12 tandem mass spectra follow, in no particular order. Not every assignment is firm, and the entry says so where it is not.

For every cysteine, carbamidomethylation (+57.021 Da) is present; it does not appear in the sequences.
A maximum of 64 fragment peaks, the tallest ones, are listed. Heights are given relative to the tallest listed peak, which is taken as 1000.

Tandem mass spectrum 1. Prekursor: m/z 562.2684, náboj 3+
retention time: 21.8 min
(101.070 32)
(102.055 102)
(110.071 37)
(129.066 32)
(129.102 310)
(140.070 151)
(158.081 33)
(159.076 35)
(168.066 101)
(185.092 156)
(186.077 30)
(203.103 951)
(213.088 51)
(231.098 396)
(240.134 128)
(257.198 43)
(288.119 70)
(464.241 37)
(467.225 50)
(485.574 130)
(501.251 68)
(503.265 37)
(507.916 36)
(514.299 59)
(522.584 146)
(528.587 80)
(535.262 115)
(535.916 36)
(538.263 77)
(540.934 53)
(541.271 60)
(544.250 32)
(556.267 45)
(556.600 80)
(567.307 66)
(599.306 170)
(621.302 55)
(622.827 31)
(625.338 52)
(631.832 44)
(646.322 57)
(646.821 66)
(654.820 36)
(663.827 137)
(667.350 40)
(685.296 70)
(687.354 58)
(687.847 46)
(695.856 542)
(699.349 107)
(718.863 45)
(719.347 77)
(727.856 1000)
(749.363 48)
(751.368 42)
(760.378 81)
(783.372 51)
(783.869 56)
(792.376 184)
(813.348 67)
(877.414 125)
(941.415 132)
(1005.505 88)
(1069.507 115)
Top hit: TEGAEKKQQM(+15.99)AREY, almost certain
Modified residues: oxidation on M10
Monoisotopic mass: 1683.7886 Da
Error: -3.1 ppm
Taxon: Homo sapiens
Precursor neutral mass: 1683.783 Da
Peak annotations: y(3) 467.23, y(4) 538.26, y(5) 685.30, y(6) 813.35, y(7) 941.42, y(8) 1069.51, y(8)++ 535.26, y(9)++ 599.31, y(10)++ 663.83, y(11)++ 699.35, y(12)++ 727.86, y(12)+++ 485.57, y(13)++ 792.38, y(13)+++ 528.59, b(2) 231.10, b(3) 288.12, b(12)++ 687.85, y(5)-CH4SO 621.30, y(7)-CH4SO 877.41, y(8)-CH4SO 1005.51, y(9)-CH4SO++ 567.31, y(10)-CH4SO++ 631.83, y(10)-H2O++ 654.82, y(11)-CH4SO++ 667.35, y(12)-CH4SO++ 695.86, y(12)-NH3++ 719.35, y(13)-CH4SO++ 760.38, y(13)-H2O++ 783.37, y(13)-NH3++ 783.87, b(2)-H2O 213.09, a(2) 203.10, prec-CH4SO+++ 540.93, prec-H2O+++ 556.27, prec-NH3+++ 556.60, GA internal 129.07, KK internal 257.20, EKKQ internal 514.30, Imm-Q 101.07, Imm-E 102.06, prec-CH4SO+++ 13C 541.27

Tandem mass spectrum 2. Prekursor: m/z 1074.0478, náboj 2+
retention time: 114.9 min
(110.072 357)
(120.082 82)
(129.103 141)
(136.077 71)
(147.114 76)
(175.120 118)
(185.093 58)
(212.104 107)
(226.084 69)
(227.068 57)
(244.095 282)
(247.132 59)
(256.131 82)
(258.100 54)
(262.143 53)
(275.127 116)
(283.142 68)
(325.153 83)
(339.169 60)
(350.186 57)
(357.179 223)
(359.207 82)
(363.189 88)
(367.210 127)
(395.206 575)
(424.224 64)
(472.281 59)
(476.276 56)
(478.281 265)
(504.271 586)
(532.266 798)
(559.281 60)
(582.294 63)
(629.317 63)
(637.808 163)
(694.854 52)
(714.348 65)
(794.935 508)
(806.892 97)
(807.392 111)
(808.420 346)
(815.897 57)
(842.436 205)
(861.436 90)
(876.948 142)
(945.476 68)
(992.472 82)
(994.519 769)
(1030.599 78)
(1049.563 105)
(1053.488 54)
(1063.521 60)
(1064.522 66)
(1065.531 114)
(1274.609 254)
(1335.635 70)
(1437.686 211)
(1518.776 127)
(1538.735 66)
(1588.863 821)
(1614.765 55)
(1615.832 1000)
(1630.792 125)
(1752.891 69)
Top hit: SAVHHPPSYVAHLASDFGVR, highly likely
Modified residues: none
Monoisotopic mass: 2146.0708 Da
Error: +4.8 ppm
Taxon: Homo sapiens
Precursor neutral mass: 2146.081 Da
Peak annotations: y(1) 175.12, y(4) 478.28, y(14) 1518.78, y(15) 1615.83, y(15)++ 808.42, y(16) 1752.89, y(16)++ 876.95, y(17)++ 945.48, b(4) 395.21, b(5) 532.27, b(6) 629.32, a(4) 367.21, a(5) 504.27, prec-NH3++ 1065.53, Imm-H 110.07, Imm-F 120.08, Imm-Y 136.08

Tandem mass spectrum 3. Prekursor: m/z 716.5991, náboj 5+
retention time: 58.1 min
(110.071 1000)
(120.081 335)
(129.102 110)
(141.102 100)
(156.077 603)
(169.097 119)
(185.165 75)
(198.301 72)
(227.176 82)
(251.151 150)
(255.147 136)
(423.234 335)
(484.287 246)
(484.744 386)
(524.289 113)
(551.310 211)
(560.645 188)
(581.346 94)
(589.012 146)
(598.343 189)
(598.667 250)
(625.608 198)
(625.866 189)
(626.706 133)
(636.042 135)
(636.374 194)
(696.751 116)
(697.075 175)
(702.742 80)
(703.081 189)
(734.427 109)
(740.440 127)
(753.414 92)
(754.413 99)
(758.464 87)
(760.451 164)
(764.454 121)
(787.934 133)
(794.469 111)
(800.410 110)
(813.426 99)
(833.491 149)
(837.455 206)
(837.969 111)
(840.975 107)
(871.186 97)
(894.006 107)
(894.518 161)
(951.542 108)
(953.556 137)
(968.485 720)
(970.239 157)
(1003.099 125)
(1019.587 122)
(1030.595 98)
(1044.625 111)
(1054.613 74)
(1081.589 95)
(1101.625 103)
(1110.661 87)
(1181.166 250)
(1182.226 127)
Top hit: LRVDPVNFKLLSHCLLVTLAAHLPAEFTPAVH, almost certain
Modified residues: only the fixed ones
Monoisotopic mass: 3577.9595 Da
Error: -0.1 ppm
Taxon: Homo sapiens
Precursor neutral mass: 3577.959 Da
Peak annotations: y(1) 156.08, y(2) 255.15, y(4) 423.23, y(5) 524.29, y(7) 800.41, y(9) 968.49, y(9)++ 484.74, y(10) 1081.59, y(15)++ 787.93, y(16)++ 837.46, y(17)++ 894.01, b(4) 484.29, b(5) 581.35, b(7) 794.47, b(13)++ 760.45, b(14)+++ 560.65, b(15)+++ 598.34, b(16)++ 953.56, b(16)+++ 636.04, b(17)++ 1003.10, b(18)+++ 702.74, b(19)+++ 740.44, b(21)++ 1181.17, b(22)+++ 833.49, b(23)+++ 871.19, b(26)+++ 970.24, b(19)-NH3++ 1101.63, PA-CO internal 141.10, PA internal 169.10, LL internal 227.18, HL internal 251.15, Imm-H 110.07, Imm-F 120.08, b(16)+++ 13C 636.37, b(18)+++ 13C 703.08

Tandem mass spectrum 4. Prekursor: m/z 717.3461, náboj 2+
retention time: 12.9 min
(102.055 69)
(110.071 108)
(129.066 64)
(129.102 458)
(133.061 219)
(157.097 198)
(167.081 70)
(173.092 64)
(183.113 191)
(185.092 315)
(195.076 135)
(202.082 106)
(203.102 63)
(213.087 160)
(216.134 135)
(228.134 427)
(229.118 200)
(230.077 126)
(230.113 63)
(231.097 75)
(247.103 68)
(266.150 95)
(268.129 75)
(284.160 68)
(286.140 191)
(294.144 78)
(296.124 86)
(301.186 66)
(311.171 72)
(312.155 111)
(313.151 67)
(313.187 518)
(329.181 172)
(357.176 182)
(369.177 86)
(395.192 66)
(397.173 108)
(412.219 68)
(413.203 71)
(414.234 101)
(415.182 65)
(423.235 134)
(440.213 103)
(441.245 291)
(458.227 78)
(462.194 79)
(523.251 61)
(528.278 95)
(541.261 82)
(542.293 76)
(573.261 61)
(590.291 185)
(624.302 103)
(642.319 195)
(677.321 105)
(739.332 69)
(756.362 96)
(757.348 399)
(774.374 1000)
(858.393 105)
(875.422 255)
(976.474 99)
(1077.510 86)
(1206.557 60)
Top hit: AGVETTTPSKQSNN, almost certain
Modified residues: none
Monoisotopic mass: 1432.6794 Da
Error: -1.2 ppm
Precursor neutral mass: 1432.678 Da
Peak annotations: y(1) 133.06, y(2) 247.10, y(4) 462.19, y(5) 590.29, y(6) 677.32, y(7) 774.37, y(8) 875.42, y(9) 976.47, y(10) 1077.51, y(11) 1206.56, b(2) 129.07, b(3) 228.13, b(4) 357.18, b(5) 458.23, y(2)-NH3 230.08, y(5)-NH3 573.26, y(7)-H2O 756.36, y(7)-NH3 757.35, y(8)-NH3 858.39, b(5)-H2O 440.21, b(6)-H2O 541.26, a(4) 329.18, GV-CO internal 129.10, GV internal 157.10, PS-H2O internal 167.08, PS internal 185.09, SN internal 202.08, TT internal 203.10, ET-H2O internal 213.09, SK internal 216.13, VE internal 229.12, ET internal 231.10, GVE-H2O internal 268.13, GVE internal 286.14, PSK internal 313.19, TPSK internal 414.23, PSKQ internal 441.25, PSKQS internal 528.28, PSKQSN internal 642.32, Imm-E 102.06

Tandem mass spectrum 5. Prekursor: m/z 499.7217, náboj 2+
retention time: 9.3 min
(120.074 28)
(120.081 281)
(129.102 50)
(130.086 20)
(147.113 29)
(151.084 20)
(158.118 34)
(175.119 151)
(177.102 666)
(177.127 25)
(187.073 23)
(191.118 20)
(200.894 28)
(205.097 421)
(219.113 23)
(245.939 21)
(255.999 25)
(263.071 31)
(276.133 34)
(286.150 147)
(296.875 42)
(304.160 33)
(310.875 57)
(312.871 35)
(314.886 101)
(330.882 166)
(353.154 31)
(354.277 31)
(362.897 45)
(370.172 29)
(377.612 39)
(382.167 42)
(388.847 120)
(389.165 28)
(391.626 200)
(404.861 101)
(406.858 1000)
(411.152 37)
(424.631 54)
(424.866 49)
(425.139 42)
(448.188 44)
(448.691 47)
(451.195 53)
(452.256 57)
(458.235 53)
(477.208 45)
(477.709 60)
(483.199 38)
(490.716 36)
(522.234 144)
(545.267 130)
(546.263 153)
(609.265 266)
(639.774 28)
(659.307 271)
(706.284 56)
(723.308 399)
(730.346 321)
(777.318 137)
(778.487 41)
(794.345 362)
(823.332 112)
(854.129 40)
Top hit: GFANSAM(+15.99)ER, almost certain
Modified residues: oxidation on M7
Monoisotopic mass: 997.4287 Da
Error: +0.1 ppm
Taxon: Homo sapiens
Precursor neutral mass: 997.429 Da
Peak annotations: y(1) 175.12, y(2) 304.16, y(3) 451.20, y(4) 522.23, y(5) 609.27, y(6) 723.31, y(7) 794.35, b(2) 205.10, b(3) 276.13, b(5) 477.21, y(2)-H2O 286.15, y(4)-CH4SO 458.24, y(5)-CH4SO 545.27, y(6)-CH4SO 659.31, y(6)-NH3 706.28, y(6)-H2O++ 353.15, y(7)-CH4SO 730.35, y(7)-NH3 777.32, y(7)-NH3++ 389.17, a(2) 177.10, prec-H2O++ 490.72, FA-CO internal 191.12, FA internal 219.11, Imm-F 120.08

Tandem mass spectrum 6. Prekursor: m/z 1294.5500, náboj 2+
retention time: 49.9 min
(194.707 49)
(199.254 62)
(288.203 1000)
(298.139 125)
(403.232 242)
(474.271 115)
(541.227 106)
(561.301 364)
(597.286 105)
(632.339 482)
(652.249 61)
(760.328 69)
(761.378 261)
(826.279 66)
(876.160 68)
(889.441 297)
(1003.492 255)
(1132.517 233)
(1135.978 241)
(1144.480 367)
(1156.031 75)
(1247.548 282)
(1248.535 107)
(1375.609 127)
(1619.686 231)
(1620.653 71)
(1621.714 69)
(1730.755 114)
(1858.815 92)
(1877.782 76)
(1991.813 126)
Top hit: VAEPAENEQDEQDENGAEASADLR as its M+1 isotope, about even; VAEPAENEQ(+0.98)DEQDENGAEASADLR, less likely; VAEPAEN(+0.98)EQDEQDENGAEASADLR, less likely
Taxon: Homo sapiens
Precursor neutral mass: 2587.085 Da (M+1 peak)
Peak annotations, taking the likeliest candidate: y(2) 288.20, y(3) 403.23, y(4) 474.27, y(5) 561.30, y(6) 632.34, y(7) 761.38, y(9) 889.44, y(10) 1003.49, y(11) 1132.52, y(12) 1247.55, y(13) 1375.61, y(15) 1619.69, y(21)++ 1144.48, b(6) 597.29, y(21)-NH3++ 1135.98, AEP internal 298.14, PAENE internal 541.23

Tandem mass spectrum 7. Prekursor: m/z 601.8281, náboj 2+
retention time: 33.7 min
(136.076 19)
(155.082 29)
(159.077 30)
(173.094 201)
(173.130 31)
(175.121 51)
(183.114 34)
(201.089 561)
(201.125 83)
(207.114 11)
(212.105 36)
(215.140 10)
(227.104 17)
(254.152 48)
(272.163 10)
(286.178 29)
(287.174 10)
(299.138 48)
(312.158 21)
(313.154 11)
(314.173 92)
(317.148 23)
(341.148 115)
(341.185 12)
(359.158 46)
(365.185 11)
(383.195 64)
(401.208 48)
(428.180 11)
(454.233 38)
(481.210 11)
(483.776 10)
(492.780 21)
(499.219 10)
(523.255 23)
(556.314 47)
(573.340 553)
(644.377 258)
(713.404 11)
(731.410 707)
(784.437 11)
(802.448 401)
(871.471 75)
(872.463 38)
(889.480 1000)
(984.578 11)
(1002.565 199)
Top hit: AEISASAPTSLR, almost certain
Modified residues: none
Monoisotopic mass: 1201.6303 Da
Error: +9.5 ppm
Taxon: Homo sapiens
Precursor neutral mass: 1201.642 Da
Peak annotations: y(1) 175.12, y(5) 573.34, y(6) 644.38, y(7) 731.41, y(8) 802.45, y(9) 889.48, y(10) 1002.57, b(2) 201.09, b(3) 314.17, b(4) 401.21, y(5)-NH3 556.31, y(7)-H2O 713.40, y(8)-H2O 784.44, y(9)-H2O 871.47, y(10)-H2O++ 492.78, b(4)-H2O 383.20, b(5)-H2O 454.23, a(2) 173.09, a(3) 286.18, SA internal 159.08, IS-CO internal 173.13, IS-H2O internal 183.11, IS internal 201.13, ISA-H2O internal 254.15, ISA internal 272.16, SASA internal 317.15

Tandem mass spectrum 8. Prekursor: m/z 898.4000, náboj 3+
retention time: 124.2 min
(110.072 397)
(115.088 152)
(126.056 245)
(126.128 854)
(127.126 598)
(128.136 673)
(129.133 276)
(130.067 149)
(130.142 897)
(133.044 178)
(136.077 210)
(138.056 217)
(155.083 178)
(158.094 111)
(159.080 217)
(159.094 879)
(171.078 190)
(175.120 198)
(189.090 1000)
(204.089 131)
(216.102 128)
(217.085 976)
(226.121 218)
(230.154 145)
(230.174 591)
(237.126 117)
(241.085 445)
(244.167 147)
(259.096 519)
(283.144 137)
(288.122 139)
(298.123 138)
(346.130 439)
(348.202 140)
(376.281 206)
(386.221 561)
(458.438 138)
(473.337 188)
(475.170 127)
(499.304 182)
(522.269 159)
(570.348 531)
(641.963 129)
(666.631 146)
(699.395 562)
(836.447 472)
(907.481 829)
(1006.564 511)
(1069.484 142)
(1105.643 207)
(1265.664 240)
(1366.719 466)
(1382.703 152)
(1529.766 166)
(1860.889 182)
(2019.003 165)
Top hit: SEEEWNTGETYTCVVAHEALPNR as its M+1 isotope, about even; SEEEWN(+0.98)TGETYTCVVAHEALPNR, about even
A deamidated peptide is hard to tell from a heavier isotope of the unmodified one.
Taxon: Homo sapiens
Precursor neutral mass: 2692.178 Da (M+1 peak)
Peak annotations, taking the likeliest candidate: y(1) 175.12, y(3) 386.22, y(4) 499.30, y(5) 570.35, y(6) 699.40, y(7) 836.45, y(8) 907.48, y(9) 1006.56, y(10) 1105.64, y(11) 1265.66, y(12) 1366.72, y(13) 1529.77, b(2) 217.09, b(3) 346.13, b(4) 475.17, y(1)-NH3 158.09, a(2) 189.09, TGE internal 288.12, Imm-H 110.07, Imm-C(cam) 133.04, Imm-Y 136.08, Imm-W 159.09

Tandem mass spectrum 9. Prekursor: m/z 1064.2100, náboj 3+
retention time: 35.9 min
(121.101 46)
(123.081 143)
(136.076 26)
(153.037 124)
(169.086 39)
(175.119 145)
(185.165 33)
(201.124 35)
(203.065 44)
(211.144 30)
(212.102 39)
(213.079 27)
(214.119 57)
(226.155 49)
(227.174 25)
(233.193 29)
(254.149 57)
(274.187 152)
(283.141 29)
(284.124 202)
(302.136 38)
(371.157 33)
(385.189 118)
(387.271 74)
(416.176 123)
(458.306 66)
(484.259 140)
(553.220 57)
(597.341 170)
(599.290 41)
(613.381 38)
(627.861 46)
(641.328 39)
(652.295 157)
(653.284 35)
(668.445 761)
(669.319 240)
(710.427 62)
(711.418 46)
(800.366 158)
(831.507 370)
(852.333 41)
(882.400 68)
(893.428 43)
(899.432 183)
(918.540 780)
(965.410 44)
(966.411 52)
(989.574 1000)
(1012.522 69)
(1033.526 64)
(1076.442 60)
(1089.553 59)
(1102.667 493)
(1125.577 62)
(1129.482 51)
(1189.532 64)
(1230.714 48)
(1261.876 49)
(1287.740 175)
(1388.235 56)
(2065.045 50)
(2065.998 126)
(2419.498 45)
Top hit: SVNPGVMVLLGCGALSSTCGQLASYPLALVR, highly likely
Modified residues: only the fixed ones
Monoisotopic mass: 3189.6348 Da
Error: -8.4 ppm
Taxon: Homo sapiens
Precursor neutral mass: 3189.608 Da
Peak annotations: y(1) 175.12, y(2) 274.19, y(3) 387.27, y(4) 458.31, y(6) 668.45, y(7) 831.51, y(8) 918.54, y(9) 989.57, y(10) 1102.67, y(11) 1230.71, y(12) 1287.74, b(3)-H2O 283.14, b(3)-NH3 284.12, LS internal 201.12, PL internal 211.14, NP internal 212.10, VN internal 214.12, LL internal 227.17, PGV internal 254.15, PGVM internal 385.19, PGVMV internal 484.26, PGVMVL internal 597.34, Imm-Y 136.08

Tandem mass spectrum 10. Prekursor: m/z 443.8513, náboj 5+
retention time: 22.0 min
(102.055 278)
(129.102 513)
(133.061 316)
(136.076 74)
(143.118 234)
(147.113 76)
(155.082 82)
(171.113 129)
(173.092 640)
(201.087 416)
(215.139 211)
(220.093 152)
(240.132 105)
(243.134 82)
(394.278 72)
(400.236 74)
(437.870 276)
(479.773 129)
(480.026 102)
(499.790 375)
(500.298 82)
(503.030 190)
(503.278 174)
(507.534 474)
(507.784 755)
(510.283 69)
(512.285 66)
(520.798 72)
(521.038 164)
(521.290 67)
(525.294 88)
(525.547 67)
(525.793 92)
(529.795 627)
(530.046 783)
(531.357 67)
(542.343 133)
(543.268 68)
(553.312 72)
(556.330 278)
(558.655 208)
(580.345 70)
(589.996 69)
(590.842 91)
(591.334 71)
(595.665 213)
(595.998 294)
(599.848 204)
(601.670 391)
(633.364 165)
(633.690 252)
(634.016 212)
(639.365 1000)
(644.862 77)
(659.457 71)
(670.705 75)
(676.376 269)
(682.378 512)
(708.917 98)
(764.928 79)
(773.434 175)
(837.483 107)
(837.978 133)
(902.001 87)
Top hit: VAEIEKEKEENEKKKQKK, almost certain
Modified residues: none
Monoisotopic mass: 2214.2220 Da
Error: -0.8 ppm
Taxon: Homo sapiens
Precursor neutral mass: 2214.220 Da
Peak annotations: y(1) 147.11, y(4) 531.36, y(5) 659.46, y(6)++ 394.28, y(9)++ 580.35, y(10)++ 644.86, y(11)++ 708.92, y(12)++ 773.43, y(13)++ 837.48, y(13)+++ 558.66, y(14)++ 902.00, y(14)+++ 601.67, y(15)+++ 639.37, y(16)+++ 682.38, b(2) 171.11, y(1)-H2O 129.10, a(2) 143.12, Imm-E 102.06, y(13)++ 13C 837.98

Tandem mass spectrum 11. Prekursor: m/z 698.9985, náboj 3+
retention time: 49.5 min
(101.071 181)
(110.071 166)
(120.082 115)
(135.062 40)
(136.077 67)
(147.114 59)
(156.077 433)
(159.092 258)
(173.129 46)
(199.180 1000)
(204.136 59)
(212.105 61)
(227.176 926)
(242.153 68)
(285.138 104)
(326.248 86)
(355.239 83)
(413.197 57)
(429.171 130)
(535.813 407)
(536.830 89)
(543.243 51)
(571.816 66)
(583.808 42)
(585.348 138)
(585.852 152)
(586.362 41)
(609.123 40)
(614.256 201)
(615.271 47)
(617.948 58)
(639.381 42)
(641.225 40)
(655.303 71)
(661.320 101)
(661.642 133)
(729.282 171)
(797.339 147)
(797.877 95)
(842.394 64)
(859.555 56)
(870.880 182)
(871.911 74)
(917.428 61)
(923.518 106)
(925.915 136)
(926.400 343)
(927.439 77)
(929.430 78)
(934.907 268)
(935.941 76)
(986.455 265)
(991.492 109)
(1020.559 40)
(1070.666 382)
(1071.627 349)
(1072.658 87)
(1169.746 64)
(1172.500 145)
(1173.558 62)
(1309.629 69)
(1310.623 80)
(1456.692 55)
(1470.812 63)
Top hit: LIQFHFHWGSLDGQGSEH, almost certain
Modified residues: none
Monoisotopic mass: 2093.9708 Da
Error: +1.4 ppm
Taxon: Homo sapiens
Precursor neutral mass: 2093.974 Da
Peak annotations: y(1) 156.08, y(4) 429.17, y(6) 614.26, y(7) 729.28, y(11) 1172.50, y(14)++ 797.34, y(15)++ 870.88, y(16)++ 934.91, b(2) 227.18, b(3) 355.24, b(9)++ 583.81, y(16)-H2O++ 925.92, y(16)-NH3++ 926.40, a(2) 199.18, Imm-Q 101.07, Imm-H 110.07, Imm-F 120.08, Imm-W 159.09

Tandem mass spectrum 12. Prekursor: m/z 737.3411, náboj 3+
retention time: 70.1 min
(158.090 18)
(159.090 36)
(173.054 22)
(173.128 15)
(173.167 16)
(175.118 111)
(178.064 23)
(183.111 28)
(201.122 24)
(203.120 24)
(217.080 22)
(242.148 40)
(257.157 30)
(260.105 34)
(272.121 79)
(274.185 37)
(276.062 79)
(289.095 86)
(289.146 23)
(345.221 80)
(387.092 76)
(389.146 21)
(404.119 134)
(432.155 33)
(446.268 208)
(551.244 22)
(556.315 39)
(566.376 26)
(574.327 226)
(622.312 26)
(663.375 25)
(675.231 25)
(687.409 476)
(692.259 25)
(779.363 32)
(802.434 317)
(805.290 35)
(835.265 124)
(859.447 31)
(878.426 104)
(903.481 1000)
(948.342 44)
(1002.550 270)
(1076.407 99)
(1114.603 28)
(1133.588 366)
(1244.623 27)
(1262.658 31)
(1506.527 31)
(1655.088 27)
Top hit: GDVCQDCIQMVTDIQTAVR as its M+1 isotope, highly likely
Modified residues: only the fixed ones
Monoisotopic mass: 2207.9973 Da
Taxon: Homo sapiens
Precursor neutral mass: 2209.001 Da (M+1 peak)
Peak annotations: y(1) 175.12, y(2) 274.19, y(3) 345.22, y(4) 446.27, y(5) 574.33, y(6) 687.41, y(7) 802.43, y(8) 903.48, y(9) 1002.55, y(10) 1133.59, b(2) 173.05, b(3) 272.12, b(4) 432.16, b(6) 675.23, b(7) 835.27, b(8) 948.34, b(9) 1076.41, y(1)-NH3 158.09, y(2)-NH3 257.16, y(5)-H2O 556.32, y(11)-NH3 1244.62, VT-CO internal 173.13, VT-H2O internal 183.11, VT internal 201.12, TD internal 217.08, IQ internal 242.15, VC internal 260.11, DC internal 276.06, CQ internal 289.10, DCI internal 389.15, CQD internal 404.12

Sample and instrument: The biological source of the sample is Homo sapiens. Dissociation method: HCD.